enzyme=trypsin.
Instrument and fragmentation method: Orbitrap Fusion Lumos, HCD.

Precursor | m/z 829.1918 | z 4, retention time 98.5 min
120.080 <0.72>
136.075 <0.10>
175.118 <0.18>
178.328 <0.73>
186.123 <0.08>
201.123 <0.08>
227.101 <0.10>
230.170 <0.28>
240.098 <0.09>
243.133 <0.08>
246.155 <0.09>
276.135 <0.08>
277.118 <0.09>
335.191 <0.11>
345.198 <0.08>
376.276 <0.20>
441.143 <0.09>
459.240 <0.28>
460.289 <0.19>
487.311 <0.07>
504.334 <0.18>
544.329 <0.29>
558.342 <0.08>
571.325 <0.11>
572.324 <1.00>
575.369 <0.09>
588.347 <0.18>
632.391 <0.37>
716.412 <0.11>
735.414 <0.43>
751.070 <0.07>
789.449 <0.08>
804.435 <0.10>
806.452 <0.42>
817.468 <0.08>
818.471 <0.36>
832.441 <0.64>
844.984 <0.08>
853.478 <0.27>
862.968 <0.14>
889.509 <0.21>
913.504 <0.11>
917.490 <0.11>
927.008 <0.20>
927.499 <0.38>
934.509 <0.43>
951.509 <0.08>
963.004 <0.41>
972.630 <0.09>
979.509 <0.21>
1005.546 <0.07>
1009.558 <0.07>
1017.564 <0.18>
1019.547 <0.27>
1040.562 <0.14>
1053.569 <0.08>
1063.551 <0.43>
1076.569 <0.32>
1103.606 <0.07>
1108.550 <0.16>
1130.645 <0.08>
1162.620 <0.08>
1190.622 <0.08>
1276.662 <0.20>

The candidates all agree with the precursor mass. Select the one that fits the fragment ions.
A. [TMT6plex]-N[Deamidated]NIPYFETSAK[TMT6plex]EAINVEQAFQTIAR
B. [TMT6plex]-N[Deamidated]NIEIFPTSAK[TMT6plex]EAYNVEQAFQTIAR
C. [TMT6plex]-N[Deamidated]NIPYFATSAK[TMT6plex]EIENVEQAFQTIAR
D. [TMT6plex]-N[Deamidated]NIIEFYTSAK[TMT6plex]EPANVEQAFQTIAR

It is A, [TMT6plex]-N[Deamidated]NIPYFETSAK[TMT6plex]EAINVEQAFQTIAR. The b and y ions that match come to 23 for A, 16 for B, 18 for C and 16 for D.

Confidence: 90%
Close rivals: [TMT6plex]-NN[Deamidated]IPYFETSAK[TMT6plex]EAINVEQAFQTIAR [5%]
Assigned peaks, taking the likeliest candidate:
m/z 572.324: b3
m/z 120.080: imm F
m/z 832.441: b5
m/z 934.509: y8
m/z 735.414: y6
m/z 1063.551: y9
m/z 806.452: y7
m/z 963.004: b13²⁺
m/z 1076.569: b15²⁺
m/z 544.329: a3
m/z 459.240: b2
m/z 230.170: intact tag
m/z 1019.547: b14²⁺
m/z 979.509: b6
m/z 1276.662: y11
m/z 460.289: y4
m/z 175.118: y1
m/z 588.347: y5
m/z 1108.550: b7
m/z 862.968: b11²⁺
m/z 571.325: y5-NH3
m/z 917.490: y8-NH3
m/z 136.075: imm Y
m/z 246.155: y2
m/z 277.118: internal FE
m/z 951.509: a6
m/z 558.342: internal AK[TMT6plex]E
m/z 276.135: internal FQ
m/z 1190.622: b17²⁺
m/z 345.198: b1
m/z 1162.620: y10
m/z 1009.558: y16²⁺
m/z 1103.606: y18²⁺
m/z 487.311: internal K[TMT6plex]E